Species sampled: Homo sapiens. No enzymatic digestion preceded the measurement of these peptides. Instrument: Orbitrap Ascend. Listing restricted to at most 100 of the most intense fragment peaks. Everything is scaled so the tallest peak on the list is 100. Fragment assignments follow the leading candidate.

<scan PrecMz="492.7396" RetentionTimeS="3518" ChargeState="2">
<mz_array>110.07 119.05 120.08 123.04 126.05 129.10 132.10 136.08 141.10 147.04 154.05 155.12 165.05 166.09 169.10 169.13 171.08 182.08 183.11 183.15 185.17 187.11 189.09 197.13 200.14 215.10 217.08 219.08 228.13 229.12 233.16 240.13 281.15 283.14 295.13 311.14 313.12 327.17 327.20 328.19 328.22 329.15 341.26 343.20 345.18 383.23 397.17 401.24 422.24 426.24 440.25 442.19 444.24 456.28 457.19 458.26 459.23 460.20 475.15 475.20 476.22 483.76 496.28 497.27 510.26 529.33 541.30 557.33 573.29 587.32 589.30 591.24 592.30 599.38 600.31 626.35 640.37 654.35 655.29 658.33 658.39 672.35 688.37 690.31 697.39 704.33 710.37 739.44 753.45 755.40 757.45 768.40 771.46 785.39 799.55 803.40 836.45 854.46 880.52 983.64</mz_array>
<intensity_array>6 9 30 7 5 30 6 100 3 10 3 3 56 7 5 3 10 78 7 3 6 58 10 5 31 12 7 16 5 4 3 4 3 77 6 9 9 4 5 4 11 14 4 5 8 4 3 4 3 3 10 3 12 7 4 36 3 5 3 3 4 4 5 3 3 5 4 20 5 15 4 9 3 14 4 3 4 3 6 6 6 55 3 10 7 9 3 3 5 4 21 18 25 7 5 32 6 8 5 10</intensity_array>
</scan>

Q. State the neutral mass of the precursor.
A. With 1.00728 as the proton mass, (m/z − 1.00728) × 2 = 983.465 Da.

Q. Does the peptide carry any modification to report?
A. No, there is none to report.

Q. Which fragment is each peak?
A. 136.08 -> imm Y; 182.08 -> y1; 672.35 -> b6; 458.26 -> b4; 803.40 -> b7; 557.33 -> b5; 768.40 -> y6; 189.09 -> a2; 440.25 -> b4-H2O; 313.12 -> y2; 345.18 -> b3; 456.28 -> KIVD internal; 217.08 -> b2; 785.39 -> b7-H2O; 529.33 -> a5; 328.19 -> IVD internal; 327.17 -> b3-H2O; 341.26 -> KIV internal; 459.23 -> IVDM internal; 654.35 -> b6-H2O

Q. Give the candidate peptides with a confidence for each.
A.
- SEKIVDMY, 0.99
Further peaks fit a co-eluting peptide: DVVDKTPVI, charge 2, m/z 493.28; its peaks: 132.10 -> y1; 215.10 -> b2; 328.22 -> y3; 755.40 -> b7; 771.46 -> y7; 854.46 -> b8